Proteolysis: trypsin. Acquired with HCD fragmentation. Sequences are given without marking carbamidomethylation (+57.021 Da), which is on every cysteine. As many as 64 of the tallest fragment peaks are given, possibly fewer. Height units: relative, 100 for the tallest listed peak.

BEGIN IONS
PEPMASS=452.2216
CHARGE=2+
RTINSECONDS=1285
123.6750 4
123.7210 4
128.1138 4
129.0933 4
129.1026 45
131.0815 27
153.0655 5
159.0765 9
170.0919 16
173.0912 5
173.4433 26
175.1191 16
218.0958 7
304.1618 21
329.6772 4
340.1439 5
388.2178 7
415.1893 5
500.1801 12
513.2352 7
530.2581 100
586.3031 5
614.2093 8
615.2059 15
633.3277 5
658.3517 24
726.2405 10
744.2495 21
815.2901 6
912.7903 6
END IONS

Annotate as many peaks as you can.
175.1191 [y1 +R], 304.1618 [y2 +E], 530.2581 [y4 +PE], 658.3517 [y5 +K], 329.6772 [y5^2], 415.1893 [y3-H2O], 513.2352 [y4-NH3], 218.0958 [a2]

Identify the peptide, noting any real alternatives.
NMKPEER [0.90]

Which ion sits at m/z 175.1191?
The peak at m/z 175.1191 belongs to y1, i.e. the last residue (R), charge 1+.

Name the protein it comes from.
RNA-binding protein 27 (Rbm27, Q5SFM8), residues 854 to 860.

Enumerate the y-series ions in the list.
y1, y2, y4 and y5.

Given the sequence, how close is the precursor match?
The computed m/z is 452.2213; the error is therefore +0.7 ppm.